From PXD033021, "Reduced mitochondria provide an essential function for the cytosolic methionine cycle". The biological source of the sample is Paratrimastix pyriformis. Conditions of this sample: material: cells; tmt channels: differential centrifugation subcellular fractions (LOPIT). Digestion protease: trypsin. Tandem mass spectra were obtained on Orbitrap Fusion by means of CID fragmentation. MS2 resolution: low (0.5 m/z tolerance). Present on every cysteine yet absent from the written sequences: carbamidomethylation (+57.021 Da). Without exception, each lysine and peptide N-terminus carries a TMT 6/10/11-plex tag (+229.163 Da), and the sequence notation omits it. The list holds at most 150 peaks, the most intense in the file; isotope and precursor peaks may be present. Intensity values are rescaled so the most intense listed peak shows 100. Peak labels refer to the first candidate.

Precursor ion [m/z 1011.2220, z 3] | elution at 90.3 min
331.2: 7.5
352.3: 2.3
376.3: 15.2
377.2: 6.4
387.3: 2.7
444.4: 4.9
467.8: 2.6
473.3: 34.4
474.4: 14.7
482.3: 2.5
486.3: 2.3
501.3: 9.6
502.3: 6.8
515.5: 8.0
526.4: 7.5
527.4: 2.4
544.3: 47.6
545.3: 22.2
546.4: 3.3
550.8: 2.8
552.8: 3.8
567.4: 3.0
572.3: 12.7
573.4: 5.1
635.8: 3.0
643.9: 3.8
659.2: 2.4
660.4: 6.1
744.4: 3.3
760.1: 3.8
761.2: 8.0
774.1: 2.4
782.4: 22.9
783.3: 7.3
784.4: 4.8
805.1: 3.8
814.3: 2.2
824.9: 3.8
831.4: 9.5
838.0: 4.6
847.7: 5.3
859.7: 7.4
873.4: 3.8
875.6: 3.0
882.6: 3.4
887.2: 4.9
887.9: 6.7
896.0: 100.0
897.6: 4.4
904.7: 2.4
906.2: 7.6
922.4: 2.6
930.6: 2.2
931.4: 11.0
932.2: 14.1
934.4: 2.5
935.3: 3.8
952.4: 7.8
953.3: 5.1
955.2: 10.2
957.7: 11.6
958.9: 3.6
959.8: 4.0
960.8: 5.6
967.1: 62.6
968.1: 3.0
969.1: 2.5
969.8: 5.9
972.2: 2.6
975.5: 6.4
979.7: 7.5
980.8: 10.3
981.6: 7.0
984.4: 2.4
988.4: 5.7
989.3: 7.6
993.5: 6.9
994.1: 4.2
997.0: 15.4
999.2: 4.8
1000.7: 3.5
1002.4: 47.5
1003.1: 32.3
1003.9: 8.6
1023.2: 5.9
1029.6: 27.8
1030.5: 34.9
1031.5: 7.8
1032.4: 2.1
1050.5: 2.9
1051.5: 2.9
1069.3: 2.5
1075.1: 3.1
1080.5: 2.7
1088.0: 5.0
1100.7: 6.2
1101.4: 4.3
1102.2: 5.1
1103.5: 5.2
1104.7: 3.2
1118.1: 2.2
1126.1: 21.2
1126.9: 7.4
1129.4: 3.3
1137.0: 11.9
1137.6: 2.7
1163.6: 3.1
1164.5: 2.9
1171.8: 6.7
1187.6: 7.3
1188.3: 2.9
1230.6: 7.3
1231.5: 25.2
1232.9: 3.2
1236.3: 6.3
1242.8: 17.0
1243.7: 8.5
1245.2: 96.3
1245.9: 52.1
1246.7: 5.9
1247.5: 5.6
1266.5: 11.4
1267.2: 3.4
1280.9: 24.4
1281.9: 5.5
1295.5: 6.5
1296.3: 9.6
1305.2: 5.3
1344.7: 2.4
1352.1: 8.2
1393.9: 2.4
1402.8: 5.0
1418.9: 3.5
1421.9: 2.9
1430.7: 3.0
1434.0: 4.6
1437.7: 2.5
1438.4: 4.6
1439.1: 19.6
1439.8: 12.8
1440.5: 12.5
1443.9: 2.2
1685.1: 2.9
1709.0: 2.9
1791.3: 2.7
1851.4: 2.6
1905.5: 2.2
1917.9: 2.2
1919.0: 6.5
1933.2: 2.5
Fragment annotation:
| m/z | ion |
|---|---|
| 376.3 | y1 |
| 473.3 | y2 |
| 544.3 | y3 |
| 831.4 | y6 |
| 932.2 | y7 |
| 1029.6 | y8 |
| 1100.7 | y9 |
| 1242.8 | y11 |
| 1230.6 | y23^2+ |
| 1266.5 | y24^2+ |
| 331.2 | b1 |
| 501.3 | b3 |
| 572.3 | b4 |
| 782.4 | b6 |
| 896.0 | b16^2+ |
| 931.4 | b17^2+ |
| 1002.4 | b19^2+ |
| 1137.0 | b22^2+ |
| 957.7 | b18-H2O^2+ |
| 474.4 | y2 isotope |
| 545.3 | y3 isotope |
| 573.4 | b4 isotope |
| 783.3 | b6 isotope |
| 1243.7 | y11 isotope |
Proposed peptide: TLGAPIPPRPTASGEDAAAPTATDAPK, very high, 99%
Chemical formula: C127[13C]8H221N33[15N]2O43; Precursor error: +1.7 ppm